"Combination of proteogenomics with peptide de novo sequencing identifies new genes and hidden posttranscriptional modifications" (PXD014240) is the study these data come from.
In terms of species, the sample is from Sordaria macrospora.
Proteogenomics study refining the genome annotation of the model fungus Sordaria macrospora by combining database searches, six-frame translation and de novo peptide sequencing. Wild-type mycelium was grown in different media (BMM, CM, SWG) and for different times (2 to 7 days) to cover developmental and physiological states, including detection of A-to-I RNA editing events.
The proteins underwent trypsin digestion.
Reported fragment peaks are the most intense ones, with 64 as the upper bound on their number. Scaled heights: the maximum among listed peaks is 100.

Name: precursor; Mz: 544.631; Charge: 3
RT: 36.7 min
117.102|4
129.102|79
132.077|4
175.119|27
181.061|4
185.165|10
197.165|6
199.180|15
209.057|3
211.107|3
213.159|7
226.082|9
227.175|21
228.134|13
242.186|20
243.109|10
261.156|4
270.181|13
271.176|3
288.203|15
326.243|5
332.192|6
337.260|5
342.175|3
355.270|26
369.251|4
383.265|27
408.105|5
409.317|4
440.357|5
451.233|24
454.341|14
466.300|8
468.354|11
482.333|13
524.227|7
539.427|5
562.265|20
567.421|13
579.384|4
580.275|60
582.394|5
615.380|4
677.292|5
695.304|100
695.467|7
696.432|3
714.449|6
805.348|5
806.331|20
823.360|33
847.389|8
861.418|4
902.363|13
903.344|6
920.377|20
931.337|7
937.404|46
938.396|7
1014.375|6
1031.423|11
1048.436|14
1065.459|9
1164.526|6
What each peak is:
ion	m/z
y5	695.304
y4	580.275
y7	937.404
y6	823.360
y1	175.119
b3	355.270
y3	451.233
LL internal	227.175
b2	242.186
y7-NH3	920.377
y4-H2O	562.265
y6-NH3	806.331
LL-CO internal	199.180
y2	288.203
KLLV internal	454.341
y8-NH3	1048.436
VQ internal	228.134
b5	567.421
b4	468.354
LV-CO internal	185.165
QN internal	243.109
y8	1065.459
y8-H2O++	524.227
LV internal	213.159
y9	1164.526
LLV internal	326.243
b3-H2O	337.260
y6-H2O	805.348
DEM(diox) internal	408.105
y5-H2O	677.292
a5	539.427
a4	440.357
VQN internal	342.175
y2-NH3	271.176
Putative peptide: IKLLVQNQDEM(diox)IR - fairly high
Matched intensity: 68% | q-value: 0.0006 | Source protein: ADP/ATP translocase (SMACR_08176, A0A8S8ZKH8) | Precursor neutral mass: 1630.871 Da